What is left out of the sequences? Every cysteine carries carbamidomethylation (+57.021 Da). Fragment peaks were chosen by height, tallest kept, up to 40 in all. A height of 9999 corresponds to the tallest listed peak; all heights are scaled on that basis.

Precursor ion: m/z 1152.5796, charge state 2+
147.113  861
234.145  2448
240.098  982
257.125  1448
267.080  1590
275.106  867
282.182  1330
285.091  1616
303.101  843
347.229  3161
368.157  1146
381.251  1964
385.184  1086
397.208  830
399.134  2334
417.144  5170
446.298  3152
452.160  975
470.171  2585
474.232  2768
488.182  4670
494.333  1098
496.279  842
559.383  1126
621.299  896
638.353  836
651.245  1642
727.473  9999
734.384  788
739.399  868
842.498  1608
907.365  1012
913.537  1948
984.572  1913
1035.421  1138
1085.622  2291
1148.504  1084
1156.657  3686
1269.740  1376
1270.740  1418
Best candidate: [+42.0106]-EMNAYQQQLATAADPALVISK
Est. probability: 85%
Chemical formula: C100H162N26O34S; Monoisotopic mass: 2303.1467 Da; Error: -0.9 ppm; Bonds covered: 17 of 20; Precursor neutral mass: 2303.145 Da
Fragment ions: 147.11 -> y1, 234.15 -> y2, 347.23 -> y3, 446.30 -> y4, 559.38 -> y5, 727.47 -> y7, 842.50 -> y8, 913.54 -> y9, 984.57 -> y10, 1085.62 -> y11, 1156.66 -> y12, 1269.74 -> y13, 303.10 -> b2, 417.14 -> b3, 488.18 -> b4, 651.25 -> b5, 907.37 -> b7, 1035.42 -> b8, 1148.50 -> b9, 285.09 -> b2-H2O, 399.13 -> b3-H2O, 470.17 -> b4-H2O, 275.11 -> a2, 257.13 -> int QQ, 282.18 -> int PAL, 381.25 -> int PALV, 385.18 -> int QQQ, 397.21 -> int DPAL, 494.33 -> int PALVI, 1270.74 -> y13 13C

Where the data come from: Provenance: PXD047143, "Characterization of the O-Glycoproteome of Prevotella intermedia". Sample from Prevotella intermedia ATCC 25611 = DSM 20706. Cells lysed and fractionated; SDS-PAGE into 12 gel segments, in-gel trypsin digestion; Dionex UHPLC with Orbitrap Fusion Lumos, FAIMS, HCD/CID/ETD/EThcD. The sample: strain: ATCC 25611. Proteolysis was carried out with trypsin. Acquisition instrument: Orbitrap Fusion Lumos.